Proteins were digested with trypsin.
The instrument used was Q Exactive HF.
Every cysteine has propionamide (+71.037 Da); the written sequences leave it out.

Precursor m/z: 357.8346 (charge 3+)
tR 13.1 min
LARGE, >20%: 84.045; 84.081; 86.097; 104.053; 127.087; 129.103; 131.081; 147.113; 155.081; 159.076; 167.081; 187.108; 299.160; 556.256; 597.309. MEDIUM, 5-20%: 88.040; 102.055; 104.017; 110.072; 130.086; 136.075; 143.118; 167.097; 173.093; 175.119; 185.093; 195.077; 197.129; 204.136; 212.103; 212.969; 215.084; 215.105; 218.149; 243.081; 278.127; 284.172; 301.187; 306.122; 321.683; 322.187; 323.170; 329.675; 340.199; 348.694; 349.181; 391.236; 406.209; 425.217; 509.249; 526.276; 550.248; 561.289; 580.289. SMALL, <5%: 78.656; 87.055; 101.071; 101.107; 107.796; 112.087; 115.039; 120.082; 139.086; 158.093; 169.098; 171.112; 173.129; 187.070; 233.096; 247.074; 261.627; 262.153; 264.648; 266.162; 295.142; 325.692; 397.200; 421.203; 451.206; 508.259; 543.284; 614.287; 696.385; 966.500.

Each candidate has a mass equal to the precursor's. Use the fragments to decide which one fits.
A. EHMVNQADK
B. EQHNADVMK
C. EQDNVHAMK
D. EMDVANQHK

(D)

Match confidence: very strong
Fragment annotation: imm. E-H2O (84.045), imm. K-NH3 (84.081), imm. N (87.055), imm. D (88.040), imm. Q (101.071), imm. K (101.107), a1 (102.055), imm. M (104.053), imm. H (110.072), y1-H2O (129.103), y1-NH3 (130.086), y1 (147.113), a2 (233.096), b2-H2O (243.081), y2-H2O (266.162), y2 (284.172), y5++ (299.160), y6++ (348.694), y7-H2O++ (397.200), y7++ (406.209), int(ANQH) (451.206), y4-NH3 (509.249), y4 (526.276), y5-NH3 (580.289), y5 (597.309), y6 (696.385)